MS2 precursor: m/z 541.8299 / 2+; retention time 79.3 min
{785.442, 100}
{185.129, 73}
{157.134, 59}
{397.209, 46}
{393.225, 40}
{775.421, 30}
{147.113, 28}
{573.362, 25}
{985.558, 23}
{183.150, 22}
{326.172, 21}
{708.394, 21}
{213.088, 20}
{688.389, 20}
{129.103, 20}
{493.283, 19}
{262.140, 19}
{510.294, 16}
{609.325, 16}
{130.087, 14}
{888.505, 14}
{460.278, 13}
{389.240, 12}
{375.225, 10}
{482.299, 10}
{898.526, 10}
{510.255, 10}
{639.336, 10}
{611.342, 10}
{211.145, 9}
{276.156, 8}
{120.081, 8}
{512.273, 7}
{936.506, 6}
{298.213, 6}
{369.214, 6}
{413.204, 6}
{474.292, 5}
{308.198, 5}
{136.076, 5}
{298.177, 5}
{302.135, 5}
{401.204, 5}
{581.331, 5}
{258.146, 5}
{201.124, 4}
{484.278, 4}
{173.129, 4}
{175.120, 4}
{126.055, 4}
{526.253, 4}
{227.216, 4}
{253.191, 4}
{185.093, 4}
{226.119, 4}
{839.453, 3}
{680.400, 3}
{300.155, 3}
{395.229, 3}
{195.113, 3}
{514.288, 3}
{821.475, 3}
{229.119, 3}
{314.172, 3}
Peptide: ALIPDIAIEK - very strong, 99%
PTMs: none
Formula: C50H87N11O15
Share of listed intensity explained: 68%
Cleavages seen: 8 of 9
Protein's organism: Danio rerio
Stretches of unproven order: A1-L2
Fragment assignments:
m/z 785.442: y7+
m/z 185.129: b2+
m/z 157.134: a2+
m/z 397.209: internal PDIA
m/z 393.225: y7++
m/z 147.113: y1+
m/z 573.362: y5+
m/z 183.150: internal IP-CO
m/z 326.172: internal IPD
m/z 213.088: internal PD
m/z 688.389: y6+
m/z 129.103: y1-H2O+
m/z 510.294: b5+
m/z 130.087: y1-NH3+
m/z 460.278: y4+
m/z 389.240: y3+
m/z 482.299: a5+
m/z 898.526: y8+
m/z 639.336: internal PDIAIE
m/z 211.145: internal IP
m/z 276.156: y2+
m/z 298.213: b3+
m/z 258.146: y2-H2O+
m/z 201.124: internal DI-CO
m/z 185.093: internal PD-CO
m/z 300.155: internal DIA
m/z 229.119: internal DI
m/z 314.172: internal AIE

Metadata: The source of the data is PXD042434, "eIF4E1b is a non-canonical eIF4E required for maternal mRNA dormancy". Species of origin: Danio rerio. Proteolysis was carried out with trypsin. Fragmentation was carried out by HCD.